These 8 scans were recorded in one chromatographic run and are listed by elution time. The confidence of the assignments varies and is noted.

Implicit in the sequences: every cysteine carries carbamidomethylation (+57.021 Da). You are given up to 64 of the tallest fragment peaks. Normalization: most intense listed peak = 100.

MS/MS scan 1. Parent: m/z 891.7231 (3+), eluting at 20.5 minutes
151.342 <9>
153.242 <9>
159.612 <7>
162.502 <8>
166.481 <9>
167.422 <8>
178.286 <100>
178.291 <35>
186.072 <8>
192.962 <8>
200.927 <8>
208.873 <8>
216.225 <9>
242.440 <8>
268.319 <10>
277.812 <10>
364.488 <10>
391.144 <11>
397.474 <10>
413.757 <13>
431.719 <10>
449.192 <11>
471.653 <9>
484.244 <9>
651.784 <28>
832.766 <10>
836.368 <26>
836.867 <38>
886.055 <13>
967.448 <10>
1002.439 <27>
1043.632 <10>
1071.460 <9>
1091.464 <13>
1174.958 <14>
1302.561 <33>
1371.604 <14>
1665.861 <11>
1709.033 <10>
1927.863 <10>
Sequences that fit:
1. KDE[Methyl]PTQSSDPGSQPNSEEQAGGEER (prob. 0.20)
2. KD[Methyl]EPTQSSDPGSQPNSEEQAGGEER (prob. 0.10)
3. another sequence or form (prob. 0.70)
The peaks do not settle the modification site.
Observed mass: 2672.147 Da
Matched peaks (top candidate): 836.867 y16²⁺ 13C, 1302.561 y12, 651.784 y12²⁺, 1002.439 b9, 836.368 y16²⁺, 1371.604 b13, 886.055 prec-NH3³⁺, 1091.464 y10, 484.244 b4

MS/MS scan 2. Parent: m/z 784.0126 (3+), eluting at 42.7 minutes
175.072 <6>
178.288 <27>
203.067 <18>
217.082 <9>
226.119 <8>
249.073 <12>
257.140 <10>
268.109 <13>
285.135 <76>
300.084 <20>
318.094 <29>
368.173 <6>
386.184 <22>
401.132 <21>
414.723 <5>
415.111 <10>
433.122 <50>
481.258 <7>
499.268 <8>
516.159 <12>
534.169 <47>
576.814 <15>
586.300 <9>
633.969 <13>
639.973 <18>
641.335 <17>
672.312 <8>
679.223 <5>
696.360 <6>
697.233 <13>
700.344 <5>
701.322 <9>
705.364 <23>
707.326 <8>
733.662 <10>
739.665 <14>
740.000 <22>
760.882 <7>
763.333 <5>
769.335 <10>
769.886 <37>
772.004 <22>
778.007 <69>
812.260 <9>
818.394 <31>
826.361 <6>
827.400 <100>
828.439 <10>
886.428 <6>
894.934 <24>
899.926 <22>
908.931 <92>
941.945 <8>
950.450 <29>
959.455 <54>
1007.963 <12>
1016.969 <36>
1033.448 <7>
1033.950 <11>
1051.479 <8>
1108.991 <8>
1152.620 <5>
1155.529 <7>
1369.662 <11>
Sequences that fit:
1. FHTLSGGKPQVEGAEDYTDS[Dehydrated]DD (prob. 0.75)
2. FHTLSGGKPQVEGAEDYTD[Dehydrated]SDD (prob. 0.05)
3. another sequence or form (prob. 0.20)
The peaks do not settle the modification site.
Protein's organism: Escherichia coli
Observed mass: 2349.016 Da
Matched peaks (top candidate): 827.400 b16²⁺, 908.931 b17²⁺, 285.135 b2, 778.007 prec-H2O³⁺, 959.455 b18²⁺, 433.122 y4, 534.169 y5, 769.886 b15²⁺, 1016.969 b19²⁺, 818.394 b16-H2O²⁺, 318.094 y3, 950.450 b18-H2O²⁺, 705.364 b14²⁺, 386.184 b3, 899.926 b17-H2O²⁺, 401.132 int(TDS[Dehydrated]D), 300.084 y3-H2O, 641.335 b12²⁺, 576.814 b11²⁺, 697.233 y6, 249.073 y2, 1007.963 b19-H2O²⁺, 516.159 y5-H2O, 1033.950 y20²⁺ 13C, 828.439 b8, 415.111 y4-H2O, 257.140 a2, 812.260 y7, 586.300 b5, 217.082 int(TD), 499.268 b4, 1051.479 b20²⁺, 1108.991 b21²⁺, 226.119 int(PQ), 1033.448 y20²⁺, 760.882 b15-H2O²⁺, 481.258 b4-H2O, 696.360 b14-H2O²⁺, 368.173 b3-H2O, 679.223 y6-H2O, 700.344 b7, 1152.620 b11, 414.723 b8²⁺

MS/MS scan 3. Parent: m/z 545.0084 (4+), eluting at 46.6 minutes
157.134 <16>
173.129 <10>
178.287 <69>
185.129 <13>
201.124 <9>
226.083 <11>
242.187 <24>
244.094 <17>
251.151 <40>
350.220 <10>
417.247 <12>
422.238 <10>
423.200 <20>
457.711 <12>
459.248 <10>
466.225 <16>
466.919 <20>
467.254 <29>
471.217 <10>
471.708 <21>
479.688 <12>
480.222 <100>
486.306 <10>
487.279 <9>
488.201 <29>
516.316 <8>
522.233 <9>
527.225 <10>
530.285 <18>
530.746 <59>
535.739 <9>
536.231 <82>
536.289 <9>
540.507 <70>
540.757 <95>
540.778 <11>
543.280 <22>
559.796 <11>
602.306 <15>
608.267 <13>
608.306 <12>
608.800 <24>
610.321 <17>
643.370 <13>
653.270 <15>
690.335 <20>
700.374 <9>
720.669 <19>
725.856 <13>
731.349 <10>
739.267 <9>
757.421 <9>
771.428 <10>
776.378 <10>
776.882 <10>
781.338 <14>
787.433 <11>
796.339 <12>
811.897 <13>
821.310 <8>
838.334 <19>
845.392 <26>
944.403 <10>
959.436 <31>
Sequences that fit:
1. QEKPGEEYMNEAQLAHFR (prob. 0.90)
Chemical formula: C94H141N27O31S
Protein's organism: Escherichia coli
Observed mass: 2176.004 Da
Matched peaks: 540.757 prec-NH3⁴⁺, 540.507 prec-H2O⁴⁺, 608.800 y10²⁺, 543.280 y9²⁺, 690.335 y11²⁺, 530.285 y4, 781.338 b7-NH3, 643.370 y5, 459.248 y3, 944.403 b8-NH3, 771.428 y6

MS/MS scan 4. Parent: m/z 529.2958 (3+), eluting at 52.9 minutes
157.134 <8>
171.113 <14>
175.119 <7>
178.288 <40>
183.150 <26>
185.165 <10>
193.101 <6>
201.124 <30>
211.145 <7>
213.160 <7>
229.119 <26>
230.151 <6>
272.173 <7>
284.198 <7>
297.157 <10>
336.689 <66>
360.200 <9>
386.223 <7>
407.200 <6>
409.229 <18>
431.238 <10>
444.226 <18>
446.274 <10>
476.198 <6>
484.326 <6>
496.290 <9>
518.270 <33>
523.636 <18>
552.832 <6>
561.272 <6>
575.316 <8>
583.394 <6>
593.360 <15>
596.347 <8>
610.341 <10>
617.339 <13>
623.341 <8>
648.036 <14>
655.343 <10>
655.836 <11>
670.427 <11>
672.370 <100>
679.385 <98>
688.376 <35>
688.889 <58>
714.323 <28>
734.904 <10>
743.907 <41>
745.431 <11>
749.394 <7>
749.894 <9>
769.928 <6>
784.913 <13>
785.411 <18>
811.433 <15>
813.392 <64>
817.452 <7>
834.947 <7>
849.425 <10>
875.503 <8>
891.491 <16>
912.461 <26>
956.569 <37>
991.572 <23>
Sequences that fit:
1. VEGDTKPE[Methyl]LELTLK (prob. 0.20)
2. VEGDTKPELE[Methyl]LTLK (prob. 0.20)
3. another sequence or form (prob. 0.60)
The peaks do not settle the modification site.
Observed mass: 1584.866 Da
Matched peaks (top candidate): 679.385 y12²⁺, 743.907 y13²⁺, 956.569 y8, 201.124 a2, 229.119 b2, 593.360 y10²⁺, 734.904 y13-H2O²⁺

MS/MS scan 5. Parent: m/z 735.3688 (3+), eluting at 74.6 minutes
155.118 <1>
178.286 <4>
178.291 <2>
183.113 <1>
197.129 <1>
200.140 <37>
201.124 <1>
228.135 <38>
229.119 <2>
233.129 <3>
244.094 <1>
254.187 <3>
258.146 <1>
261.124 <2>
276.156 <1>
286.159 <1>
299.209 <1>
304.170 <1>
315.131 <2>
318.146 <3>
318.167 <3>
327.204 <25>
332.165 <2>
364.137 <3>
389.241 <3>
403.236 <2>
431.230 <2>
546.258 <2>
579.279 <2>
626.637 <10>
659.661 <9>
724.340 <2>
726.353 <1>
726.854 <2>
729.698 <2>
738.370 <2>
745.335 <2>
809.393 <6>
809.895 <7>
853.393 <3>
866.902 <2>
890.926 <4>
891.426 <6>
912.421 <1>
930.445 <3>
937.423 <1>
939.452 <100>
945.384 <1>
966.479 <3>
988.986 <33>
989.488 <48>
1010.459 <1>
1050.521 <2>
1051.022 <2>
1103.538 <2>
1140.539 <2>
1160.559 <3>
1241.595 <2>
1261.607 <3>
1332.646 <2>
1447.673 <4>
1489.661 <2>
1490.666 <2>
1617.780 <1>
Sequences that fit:
1. NIVPYGIDATGHIDYADLEK (prob. 0.99)
Chemical formula: C99H150N24O33
Protein's organism: Escherichia coli
Observed mass: 2203.085 Da
Matched peaks: 939.452 y17²⁺, 989.488 y18²⁺ 13C, 228.135 b2, 200.140 a2, 988.986 y18²⁺, 327.204 b3, 626.637 y17³⁺, 659.661 y18³⁺, 809.895 y15²⁺ 13C, 809.393 y15²⁺, 891.426 y16²⁺ 13C, 1447.673 y13, 890.926 y16²⁺, 853.393 y7, 1261.607 y11, 233.129 int(PY-CO), 318.146 int(PYG), 966.479 y8, 1160.559 y10, 930.445 y17-H2O²⁺, 389.241 y3, 1332.646 y12, 229.119 int(ID), 546.258 int(PYGID), 738.370 y6, 261.124 int(PY), 724.340 y13²⁺, 431.230 int(PYGI), 1103.538 y9, 729.698 prec-NH3³⁺, 197.129 int(VP), 1617.780 y15, 276.156 y2, 299.209 a3, 201.124 int(ID-CO), 258.146 y2-H2O

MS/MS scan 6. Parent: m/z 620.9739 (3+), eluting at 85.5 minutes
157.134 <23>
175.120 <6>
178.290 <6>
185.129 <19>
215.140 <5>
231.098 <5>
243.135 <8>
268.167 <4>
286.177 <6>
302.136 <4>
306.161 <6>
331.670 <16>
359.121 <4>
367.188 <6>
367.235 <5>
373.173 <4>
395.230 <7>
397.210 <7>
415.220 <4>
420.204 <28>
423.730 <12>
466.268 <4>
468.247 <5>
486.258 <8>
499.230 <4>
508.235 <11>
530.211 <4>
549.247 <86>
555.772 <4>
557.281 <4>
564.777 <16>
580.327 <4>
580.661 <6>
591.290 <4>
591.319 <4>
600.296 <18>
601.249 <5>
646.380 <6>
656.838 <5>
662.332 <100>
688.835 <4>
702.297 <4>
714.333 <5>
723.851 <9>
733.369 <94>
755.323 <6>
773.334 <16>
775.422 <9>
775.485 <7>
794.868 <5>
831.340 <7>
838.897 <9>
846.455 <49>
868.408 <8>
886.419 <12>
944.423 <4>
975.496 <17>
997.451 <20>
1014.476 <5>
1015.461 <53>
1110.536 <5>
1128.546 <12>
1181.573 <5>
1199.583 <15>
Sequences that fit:
1. ALTEAN[Deamidated]GDIELAIENMR (prob. 0.95)
Chemical formula: C77H129N21O30S
Protein's organism: Escherichia coli
Observed mass: 1859.900 Da
Matched peaks: 662.332 y5, 733.369 y6, 549.247 y4, 1015.461 b10, 846.455 y7, 420.204 y3, 157.134 a2, 997.451 b10-H2O, 185.129 b2, 975.496 y8, 773.334 b8, 331.670 y5²⁺, 1199.583 b12, 423.730 y7²⁺, 886.419 b9, 1128.546 b11, 723.851 y13²⁺, 838.897 y15²⁺, 243.135 int(IE), 486.258 b5, 868.408 b9-H2O, 397.210 b4-H2O, 286.177 b3, 306.161 y2, 175.120 y1, 755.323 b8-H2O, 367.188 y6²⁺, 215.140 int(LT), 1181.573 b12-H2O, 1110.536 b11-H2O, 231.098 int(TE), 468.247 b5-H2O, 268.167 b3-H2O, 415.220 b4, 302.136 int(TEA), 359.121 int(AN[Deamidated]GD)

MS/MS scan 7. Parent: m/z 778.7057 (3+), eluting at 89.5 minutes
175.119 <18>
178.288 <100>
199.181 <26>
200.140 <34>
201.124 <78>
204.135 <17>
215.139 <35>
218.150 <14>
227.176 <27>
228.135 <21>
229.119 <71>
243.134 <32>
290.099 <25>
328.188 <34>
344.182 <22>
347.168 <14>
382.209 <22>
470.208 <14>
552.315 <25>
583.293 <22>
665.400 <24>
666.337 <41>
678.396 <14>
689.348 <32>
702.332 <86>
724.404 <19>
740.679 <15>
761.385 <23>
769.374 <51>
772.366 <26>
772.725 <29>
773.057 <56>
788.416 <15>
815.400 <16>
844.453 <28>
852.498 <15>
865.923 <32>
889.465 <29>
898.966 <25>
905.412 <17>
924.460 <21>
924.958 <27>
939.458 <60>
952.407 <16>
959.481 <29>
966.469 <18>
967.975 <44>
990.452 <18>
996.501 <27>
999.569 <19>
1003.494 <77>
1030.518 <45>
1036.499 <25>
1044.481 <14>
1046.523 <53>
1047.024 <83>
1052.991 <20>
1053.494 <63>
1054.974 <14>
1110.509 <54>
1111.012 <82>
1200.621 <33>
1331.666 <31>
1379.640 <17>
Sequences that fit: no peptide assigned
Observed mass: 2333.095 Da

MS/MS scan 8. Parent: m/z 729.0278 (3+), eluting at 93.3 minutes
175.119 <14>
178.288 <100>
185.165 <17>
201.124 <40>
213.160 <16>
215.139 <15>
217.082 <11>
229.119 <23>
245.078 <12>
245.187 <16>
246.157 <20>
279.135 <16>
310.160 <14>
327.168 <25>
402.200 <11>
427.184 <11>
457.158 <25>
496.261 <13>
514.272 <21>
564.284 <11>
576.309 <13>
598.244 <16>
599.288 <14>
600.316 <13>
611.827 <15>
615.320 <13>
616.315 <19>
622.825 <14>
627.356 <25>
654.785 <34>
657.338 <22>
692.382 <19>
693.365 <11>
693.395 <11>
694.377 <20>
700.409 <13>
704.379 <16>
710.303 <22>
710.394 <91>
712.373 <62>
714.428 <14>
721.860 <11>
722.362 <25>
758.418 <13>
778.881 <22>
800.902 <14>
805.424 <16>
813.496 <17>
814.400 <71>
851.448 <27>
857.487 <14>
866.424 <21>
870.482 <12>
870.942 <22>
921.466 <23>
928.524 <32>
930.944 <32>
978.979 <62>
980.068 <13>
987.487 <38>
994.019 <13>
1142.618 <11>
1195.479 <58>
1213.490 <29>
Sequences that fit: no peptide assigned
Observed mass: 2184.062 Da

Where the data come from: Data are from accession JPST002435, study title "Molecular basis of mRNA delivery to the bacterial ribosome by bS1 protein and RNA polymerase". The analysed material came from Escherichia coli. The sample: fraction: peptide SEC fraction 9. The sample was digested using trypsin. Acquired on Orbitrap Fusion Lumos with HCD.